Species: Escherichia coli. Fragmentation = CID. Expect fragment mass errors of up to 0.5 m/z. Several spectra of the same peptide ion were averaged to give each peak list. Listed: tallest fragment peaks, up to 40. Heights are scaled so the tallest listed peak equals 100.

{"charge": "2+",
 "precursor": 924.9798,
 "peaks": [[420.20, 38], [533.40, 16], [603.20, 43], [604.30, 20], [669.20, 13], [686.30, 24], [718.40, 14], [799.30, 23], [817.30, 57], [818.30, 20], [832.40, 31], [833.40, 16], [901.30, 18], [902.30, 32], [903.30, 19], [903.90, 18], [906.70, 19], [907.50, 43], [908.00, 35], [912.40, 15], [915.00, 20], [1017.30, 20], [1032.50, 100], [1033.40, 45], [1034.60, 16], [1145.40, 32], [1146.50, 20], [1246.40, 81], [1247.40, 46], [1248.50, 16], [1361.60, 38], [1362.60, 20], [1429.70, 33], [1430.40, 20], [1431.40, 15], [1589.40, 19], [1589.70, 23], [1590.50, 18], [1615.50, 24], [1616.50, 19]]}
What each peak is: 420.20 -> y3; 533.40 -> y4; 603.20 -> b5; 686.30 -> b6-H2O; 718.40 -> y6; 799.30 -> b7-H2O; 817.30 -> b7; 818.30 -> b7+i; 832.40 -> y7; 833.40 -> y7+i; 901.30 -> y8-H2O; 912.40 -> b8-H2O; 1017.30 -> b9; 1032.50 -> y9; 1033.40 -> y9+i; 1145.40 -> y10; 1146.50 -> y10+i; 1246.40 -> y11; 1247.40 -> y11+i; 1361.60 -> y12; 1362.60 -> y12+i; 1429.70 -> b13; 1589.70 -> y14; 1590.50 -> y14+i; 1615.50 -> b14; 1616.50 -> b14+i
First choice: MKDIDTLISNNALWSK
Est. probability: 99%
Not ruled out: nothing close
Elemental formula: C81H133N21O26S
Organism: Escherichia coli
Residues whose order the peaks leave open: M1-K2, D3-I4, I8-S9, N11-A12, S15-K16